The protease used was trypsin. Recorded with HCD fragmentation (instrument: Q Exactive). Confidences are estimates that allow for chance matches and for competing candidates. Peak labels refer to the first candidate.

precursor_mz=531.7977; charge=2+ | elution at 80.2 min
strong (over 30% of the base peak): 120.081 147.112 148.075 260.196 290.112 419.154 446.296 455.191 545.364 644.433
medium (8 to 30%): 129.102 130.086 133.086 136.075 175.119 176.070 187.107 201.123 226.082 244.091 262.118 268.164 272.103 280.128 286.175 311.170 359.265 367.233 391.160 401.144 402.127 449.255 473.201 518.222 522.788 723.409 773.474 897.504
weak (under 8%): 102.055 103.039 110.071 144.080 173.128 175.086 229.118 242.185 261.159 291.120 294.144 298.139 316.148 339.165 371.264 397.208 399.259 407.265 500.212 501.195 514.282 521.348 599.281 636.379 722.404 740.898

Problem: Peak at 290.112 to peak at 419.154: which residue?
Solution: A residue mass of 129.043, that of glutamate (E), matches the observed gap of 129.042.

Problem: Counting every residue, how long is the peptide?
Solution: 9 residues in total.

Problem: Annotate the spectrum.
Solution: y1 147.112, y2 260.196, y3 359.265, y4 446.296, y5 545.364, y6 644.433, y7 773.474, b1 176.070, b2 290.112, b3 419.154, b4 518.222, y1-H2O 129.102, y1-NH3 130.086, y2-H2O 242.185, b2-H2O 272.103, b3-H2O 401.144, b3-NH3 402.127, b4-H2O 500.212, b4-NH3 501.195, b5-H2O 599.281, a1 148.075, a2 262.118, a3 391.160, p-H2O^2 522.788, internal-VS 187.107, internal-EV-CO 201.123, internal-NE-H2O 226.082, internal-EV 229.118, internal-NE 244.091, internal-VVS-H2O 268.164, internal-VVS 286.175, internal-VSVL 399.259, imm. E 102.055, imm. F 120.081

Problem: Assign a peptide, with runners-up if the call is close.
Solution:
* [Formyl]-FNEVVSVLK: strong